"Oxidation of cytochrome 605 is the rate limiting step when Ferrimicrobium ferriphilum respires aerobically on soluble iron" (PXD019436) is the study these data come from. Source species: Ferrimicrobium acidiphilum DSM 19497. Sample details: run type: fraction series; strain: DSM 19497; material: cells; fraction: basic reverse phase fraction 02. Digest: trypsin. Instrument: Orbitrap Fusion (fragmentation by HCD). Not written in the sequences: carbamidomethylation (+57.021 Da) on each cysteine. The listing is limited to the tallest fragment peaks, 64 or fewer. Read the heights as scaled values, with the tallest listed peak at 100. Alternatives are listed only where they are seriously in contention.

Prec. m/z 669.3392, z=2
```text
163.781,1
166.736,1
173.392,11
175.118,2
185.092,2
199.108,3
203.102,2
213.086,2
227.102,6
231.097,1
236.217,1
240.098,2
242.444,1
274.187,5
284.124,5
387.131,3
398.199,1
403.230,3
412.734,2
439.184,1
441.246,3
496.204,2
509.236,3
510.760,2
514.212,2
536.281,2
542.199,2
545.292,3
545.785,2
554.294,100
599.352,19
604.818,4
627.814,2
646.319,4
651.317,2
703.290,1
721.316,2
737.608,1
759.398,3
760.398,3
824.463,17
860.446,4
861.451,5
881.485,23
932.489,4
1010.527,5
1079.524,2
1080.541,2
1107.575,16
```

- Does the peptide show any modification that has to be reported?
  Modifications to report: none.

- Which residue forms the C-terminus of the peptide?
  Arginine, i.e. R.

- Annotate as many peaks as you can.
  {"y1": 175.118, "y2": 274.187, "y3": 403.230, "y5": 599.352, "y7": 824.463, "y7^2": 412.734, "y8": 881.485, "y8^2": 441.246, "y9": 1010.527, "y10": 1107.575, "y10^2": 554.294, "y11^2": 604.818, "b2": 231.097, "b5": 514.212, "y10-18^2": 545.292, "y10-17^2": 545.785, "b2-18": 213.086, "b4-18": 439.184, "b5-18": 496.204, "b7-18": 721.316, "a2": 203.102, "int(TP)": 199.108, "int(PE)": 227.102, "int(PEG)": 284.124, "int(PEGPQ)": 509.236}

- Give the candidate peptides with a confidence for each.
    ETPEGPQPVEVR, probability 99%

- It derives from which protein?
  Uncharacterized protein (FEAC_01460, A0A0D8FYK0), residues 43 to 54.

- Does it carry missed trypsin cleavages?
  Missed sites: 0.

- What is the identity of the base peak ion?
  At m/z 554.294 the ion is y10^2, which denotes the last 10 residues (PEGPQPVEVR), charge 2+.

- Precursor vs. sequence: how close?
  With a calculated m/z of 669.3384, the error comes to +1.2 ppm.